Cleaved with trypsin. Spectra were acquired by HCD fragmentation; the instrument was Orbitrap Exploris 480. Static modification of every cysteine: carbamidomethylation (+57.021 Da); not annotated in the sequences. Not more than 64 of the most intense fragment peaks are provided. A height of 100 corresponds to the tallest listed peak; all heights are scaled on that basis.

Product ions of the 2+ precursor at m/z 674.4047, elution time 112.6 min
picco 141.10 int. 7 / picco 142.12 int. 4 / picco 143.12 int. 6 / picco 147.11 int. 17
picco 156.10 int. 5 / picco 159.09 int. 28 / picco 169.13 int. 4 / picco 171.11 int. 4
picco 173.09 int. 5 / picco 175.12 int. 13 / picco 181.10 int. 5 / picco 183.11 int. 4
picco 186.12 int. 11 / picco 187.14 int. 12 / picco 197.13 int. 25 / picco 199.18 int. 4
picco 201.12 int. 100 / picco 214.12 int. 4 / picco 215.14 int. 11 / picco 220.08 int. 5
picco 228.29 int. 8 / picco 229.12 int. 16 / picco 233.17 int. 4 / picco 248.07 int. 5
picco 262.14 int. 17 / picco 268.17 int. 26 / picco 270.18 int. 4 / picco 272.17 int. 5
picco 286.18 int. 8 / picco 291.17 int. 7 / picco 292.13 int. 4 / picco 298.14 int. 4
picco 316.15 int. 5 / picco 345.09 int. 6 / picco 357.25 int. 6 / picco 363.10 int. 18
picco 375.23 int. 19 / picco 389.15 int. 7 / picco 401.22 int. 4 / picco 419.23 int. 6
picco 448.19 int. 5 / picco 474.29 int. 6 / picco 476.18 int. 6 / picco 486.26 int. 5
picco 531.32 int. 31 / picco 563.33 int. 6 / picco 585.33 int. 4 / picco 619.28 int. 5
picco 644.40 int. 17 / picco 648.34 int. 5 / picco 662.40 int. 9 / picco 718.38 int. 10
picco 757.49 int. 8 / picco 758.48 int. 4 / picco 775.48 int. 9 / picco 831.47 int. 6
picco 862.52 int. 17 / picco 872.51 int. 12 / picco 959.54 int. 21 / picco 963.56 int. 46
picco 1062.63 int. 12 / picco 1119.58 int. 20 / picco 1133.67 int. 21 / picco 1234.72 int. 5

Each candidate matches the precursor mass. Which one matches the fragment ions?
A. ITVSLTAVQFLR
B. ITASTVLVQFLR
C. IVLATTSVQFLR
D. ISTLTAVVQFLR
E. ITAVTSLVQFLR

E

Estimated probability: 99%
Peaks accounted for:
175.12 → y1+
187.14 → a2+
197.13 → b2-H2O+
215.14 → b2+
268.17 → b3-H2O+
286.18 → b3+
563.33 → y4+
662.40 → y5+
775.48 → y6+
862.52 → y7+
963.56 → y8+
1062.63 → y9+
1133.67 → y10+
1234.72 → y11+